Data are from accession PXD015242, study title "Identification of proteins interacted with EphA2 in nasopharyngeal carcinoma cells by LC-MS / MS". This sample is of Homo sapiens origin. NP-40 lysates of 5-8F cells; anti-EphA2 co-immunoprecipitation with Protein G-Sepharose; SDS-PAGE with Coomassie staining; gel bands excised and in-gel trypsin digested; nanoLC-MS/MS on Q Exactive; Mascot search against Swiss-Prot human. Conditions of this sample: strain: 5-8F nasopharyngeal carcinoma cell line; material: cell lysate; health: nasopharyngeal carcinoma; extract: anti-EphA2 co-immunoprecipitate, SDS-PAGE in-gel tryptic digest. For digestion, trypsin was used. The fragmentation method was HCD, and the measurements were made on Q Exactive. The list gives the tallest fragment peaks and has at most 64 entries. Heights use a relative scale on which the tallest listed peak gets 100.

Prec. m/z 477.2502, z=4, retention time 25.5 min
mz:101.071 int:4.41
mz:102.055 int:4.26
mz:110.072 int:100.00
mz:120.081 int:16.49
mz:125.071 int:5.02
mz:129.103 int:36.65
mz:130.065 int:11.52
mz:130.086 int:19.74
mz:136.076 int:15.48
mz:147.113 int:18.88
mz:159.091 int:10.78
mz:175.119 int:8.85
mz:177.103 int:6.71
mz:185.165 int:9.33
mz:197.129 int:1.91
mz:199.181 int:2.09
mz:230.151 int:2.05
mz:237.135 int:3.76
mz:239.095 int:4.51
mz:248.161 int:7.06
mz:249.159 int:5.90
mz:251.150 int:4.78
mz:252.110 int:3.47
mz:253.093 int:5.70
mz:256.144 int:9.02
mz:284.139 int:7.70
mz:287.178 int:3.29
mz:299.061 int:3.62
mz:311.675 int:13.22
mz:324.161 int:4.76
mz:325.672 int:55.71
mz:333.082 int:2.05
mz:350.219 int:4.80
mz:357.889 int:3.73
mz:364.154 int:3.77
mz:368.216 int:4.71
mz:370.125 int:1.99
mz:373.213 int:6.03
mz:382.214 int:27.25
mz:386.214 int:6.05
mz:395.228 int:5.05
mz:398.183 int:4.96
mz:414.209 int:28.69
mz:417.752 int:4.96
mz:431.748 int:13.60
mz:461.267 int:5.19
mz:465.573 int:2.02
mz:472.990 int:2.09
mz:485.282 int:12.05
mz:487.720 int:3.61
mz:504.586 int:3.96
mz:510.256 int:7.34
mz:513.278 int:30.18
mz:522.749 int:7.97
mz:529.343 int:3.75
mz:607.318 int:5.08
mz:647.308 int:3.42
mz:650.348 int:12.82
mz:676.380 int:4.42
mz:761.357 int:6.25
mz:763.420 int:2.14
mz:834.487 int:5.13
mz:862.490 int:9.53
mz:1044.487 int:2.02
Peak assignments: [(147.113, "y1 +K"), (248.161, "y2 +T"), (395.228, "y3 +F"), (510.256, "y4 +D"), (324.161, "y5(2+) +H"), (761.357, "y6 +N"), (1044.487, "y8 +PW"), (522.749, "y8(2+)"), (414.209, "b4"), (513.278, "b5 +V"), (325.672, "b6(2+) +H"), (763.420, "b7 +L"), (382.214, "b7(2+)"), (862.490, "b8 +V"), (431.748, "b8(2+)"), (504.586, "b13(3+)"), (129.103, "y1-18"), (130.086, "y1-17"), (230.151, "y2-18"), (373.213, "b7-18(2+)"), (386.214, "a4"), (485.282, "a5"), (472.990, "precursor-17(4+)"), (197.129, "int. VP"), (237.135, "int. VH"), (251.150, "int. HL"), (252.110, "int. NH"), (253.093, "int. HD"), (256.144, "int. PW-28"), (284.139, "int. PW"), (350.219, "int. VHL"), (398.183, "int. PWN"), (102.055, "imm. E"), (110.072, "imm. H"), (120.081, "imm. F"), (159.091, "imm. W")]
Candidate: RGAEVHLVPWNHDFTK
Estimated confidence: confident, 99%
Modified residues: none
Calculated monoisotopic mass: 1904.9646 Da
Share of listed intensity explained: 75%
Bond coverage: 11 of 15
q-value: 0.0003
Neutral mass: 1904.972 Da
Stretches of unproven order: R1-E4, P9-W10